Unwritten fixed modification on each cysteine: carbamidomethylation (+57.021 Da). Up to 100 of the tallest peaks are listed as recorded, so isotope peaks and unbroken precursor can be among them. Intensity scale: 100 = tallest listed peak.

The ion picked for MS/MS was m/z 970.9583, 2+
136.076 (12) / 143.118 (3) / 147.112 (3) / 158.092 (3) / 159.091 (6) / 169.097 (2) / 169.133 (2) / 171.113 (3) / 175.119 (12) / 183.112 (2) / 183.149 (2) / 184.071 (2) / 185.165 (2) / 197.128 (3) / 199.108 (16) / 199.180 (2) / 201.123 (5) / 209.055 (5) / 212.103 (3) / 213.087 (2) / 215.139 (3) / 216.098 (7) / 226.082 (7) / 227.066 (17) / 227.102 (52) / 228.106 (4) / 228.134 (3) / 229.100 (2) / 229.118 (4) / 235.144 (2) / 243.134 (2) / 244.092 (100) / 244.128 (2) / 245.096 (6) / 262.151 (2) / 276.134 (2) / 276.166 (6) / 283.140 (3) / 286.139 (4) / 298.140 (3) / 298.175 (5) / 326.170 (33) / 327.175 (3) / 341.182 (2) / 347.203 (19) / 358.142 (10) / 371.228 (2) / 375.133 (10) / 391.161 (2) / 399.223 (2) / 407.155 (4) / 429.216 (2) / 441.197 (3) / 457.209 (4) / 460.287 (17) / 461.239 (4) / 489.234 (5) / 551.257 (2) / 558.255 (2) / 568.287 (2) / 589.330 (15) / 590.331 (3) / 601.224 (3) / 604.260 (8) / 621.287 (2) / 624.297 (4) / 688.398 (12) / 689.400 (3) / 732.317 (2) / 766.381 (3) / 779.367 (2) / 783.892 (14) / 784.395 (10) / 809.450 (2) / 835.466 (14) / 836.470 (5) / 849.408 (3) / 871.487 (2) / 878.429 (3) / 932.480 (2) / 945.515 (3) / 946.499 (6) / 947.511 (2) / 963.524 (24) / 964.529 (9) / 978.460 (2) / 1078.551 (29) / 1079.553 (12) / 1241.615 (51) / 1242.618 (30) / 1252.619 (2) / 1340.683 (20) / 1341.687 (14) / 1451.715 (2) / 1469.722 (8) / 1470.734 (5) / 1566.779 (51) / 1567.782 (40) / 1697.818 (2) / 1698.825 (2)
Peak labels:
mz,ion
175.119,y1 +R
276.166,y2 +T
347.203,y3 +A
460.287,y4 +I
589.330,y5 +E
688.398,y6 +V
835.466,y7 +F
963.524,y8 +Q
1078.551,y9 +D
1241.615,y10 +Y
1340.683,y11 +V
1469.722,y12 +E
1566.779,y13 +P
783.892,y13²⁺
1697.818,y14 +M
849.408,y14²⁺
244.092,b2 +DQ
375.133,b3 +M
601.224,b5 +PE
158.092,y1-NH3
945.515,y8-H2O
946.499,y8-NH3
1451.715,y12-H2O
226.082,b2-H2O
227.066,b2-NH3
216.098,a2
199.108,internal PE-CO
201.123,internal EV-CO
215.139,internal EI-CO
227.102,internal PE
229.100,internal MP
229.118,internal EV
243.134,internal EI
276.134,internal QF
326.170,internal PEV
358.142,internal MPE
391.161,internal DQF
407.155,internal YDQ
457.209,internal MPEV
489.234,internal PEVY
604.260,internal PEVYD
732.317,internal PEVYDQ
136.076,Y immonium
228.106,internal PE 13C
245.096,b2 13C
327.175,internal PEV 13C
590.331,y5 13C
689.400,y6 13C
784.395,y13²⁺ 13C
836.470,y7 13C
947.511,y8-NH3 13C
964.529,y8 13C
1079.553,y9 13C
1242.618,y10 13C
1341.687,y11 13C
1470.734,y12 13C
1567.782,y13 13C
1698.825,y14 13C
Sequence: DQMPEVYDQFVEIATR (99%)
Modifications: none | Calculated monoisotopic mass: 1939.8986 Da | Matched intensity: 88% | Backbone bonds with an ion: 14 of 15

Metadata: The protease used was trypsin. Instrument: Q Exactive, HCD.